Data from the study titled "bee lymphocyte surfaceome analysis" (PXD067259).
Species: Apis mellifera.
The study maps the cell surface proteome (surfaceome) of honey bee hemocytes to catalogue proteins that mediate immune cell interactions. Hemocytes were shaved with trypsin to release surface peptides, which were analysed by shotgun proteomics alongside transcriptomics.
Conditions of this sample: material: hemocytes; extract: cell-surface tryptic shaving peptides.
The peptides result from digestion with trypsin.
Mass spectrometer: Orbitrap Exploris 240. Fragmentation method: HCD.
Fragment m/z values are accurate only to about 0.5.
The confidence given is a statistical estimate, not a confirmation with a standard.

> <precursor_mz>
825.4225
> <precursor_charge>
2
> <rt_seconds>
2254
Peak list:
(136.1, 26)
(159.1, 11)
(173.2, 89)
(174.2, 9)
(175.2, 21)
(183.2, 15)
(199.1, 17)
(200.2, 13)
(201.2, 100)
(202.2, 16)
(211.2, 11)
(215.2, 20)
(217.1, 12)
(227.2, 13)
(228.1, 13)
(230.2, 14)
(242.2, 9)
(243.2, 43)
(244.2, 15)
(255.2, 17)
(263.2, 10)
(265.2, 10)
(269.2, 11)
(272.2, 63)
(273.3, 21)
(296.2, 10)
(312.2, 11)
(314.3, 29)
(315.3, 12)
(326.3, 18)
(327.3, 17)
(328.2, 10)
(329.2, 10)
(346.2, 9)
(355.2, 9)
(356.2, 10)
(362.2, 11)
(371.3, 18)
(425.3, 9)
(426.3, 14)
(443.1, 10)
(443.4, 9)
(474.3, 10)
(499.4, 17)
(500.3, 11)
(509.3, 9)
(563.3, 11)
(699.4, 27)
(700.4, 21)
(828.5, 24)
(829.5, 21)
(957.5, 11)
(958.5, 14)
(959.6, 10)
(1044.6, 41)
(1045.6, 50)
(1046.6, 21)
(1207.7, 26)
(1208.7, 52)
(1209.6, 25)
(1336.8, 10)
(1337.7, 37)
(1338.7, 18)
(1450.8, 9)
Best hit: SLLEYSEESIQVPR
Probability: 99%
Calculated monoisotopic mass: 1648.8308 Da; Error: -0.2 ppm; Backbone bonds with an ion: 11 of 13; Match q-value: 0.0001; Protein match: Synaptic functional regulator FMR1 isoform X1 (410580, A0A7M7GVB9); Taxon: Apis mellifera; Neutral mass: 1648.830 Da; Order not shown by the fragments: S1-L2, S9-I10
Fragment annotation: {"y1": 175.2, "y2": 272.2, "y3": 371.3, "y4": 499.4, "y6": 699.4, "y7": 828.5, "y8": 957.5, "y9": 1044.6, "y10": 1207.7, "y11": 1336.8, "b2": 201.2, "b3": 314.3, "b4": 443.4, "y2-NH3": 255.2, "b2-H2O": 183.2, "b3-H2O": 296.2, "b4-H2O": 425.3, "a2": 173.2, "imm(Y)": 136.1}